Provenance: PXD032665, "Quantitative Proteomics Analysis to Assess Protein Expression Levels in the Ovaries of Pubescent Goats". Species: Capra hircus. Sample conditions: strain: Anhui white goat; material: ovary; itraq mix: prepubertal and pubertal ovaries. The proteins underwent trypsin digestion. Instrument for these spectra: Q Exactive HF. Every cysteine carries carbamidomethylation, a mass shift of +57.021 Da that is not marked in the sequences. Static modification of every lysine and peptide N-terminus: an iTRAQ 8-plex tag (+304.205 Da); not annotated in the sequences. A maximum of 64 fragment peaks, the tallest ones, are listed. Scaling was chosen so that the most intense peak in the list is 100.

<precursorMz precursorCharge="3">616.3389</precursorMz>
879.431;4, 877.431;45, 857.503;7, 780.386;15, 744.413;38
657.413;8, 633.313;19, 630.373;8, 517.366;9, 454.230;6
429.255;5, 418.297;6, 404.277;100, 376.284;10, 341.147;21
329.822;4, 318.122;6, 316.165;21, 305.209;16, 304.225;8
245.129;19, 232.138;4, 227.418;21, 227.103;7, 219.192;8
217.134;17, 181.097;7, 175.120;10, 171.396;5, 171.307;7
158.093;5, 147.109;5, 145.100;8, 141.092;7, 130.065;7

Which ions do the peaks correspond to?
175.12: y(1)+; 633.31: y(5)+; 780.39: y(6)+; 877.43: y(7)+; 404.28: b(1)+; 630.37: b(3)+; 744.41: b(4)+; 857.50: b(5)+; 158.09: y(1)-NH3+; 318.12: y(2)-NH3+; 376.28: a(1)+; 217.13: int(PF-CO); 227.10: int(PE); 245.13: int(PF); 316.17: int(PFA); 341.15: int(PEN); 454.23: int(PENL); 305.21: whole tag

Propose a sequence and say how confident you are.
VPENLLPFAVQCR (very strong, 99%)

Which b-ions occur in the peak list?
b1, b3, b4 and b5.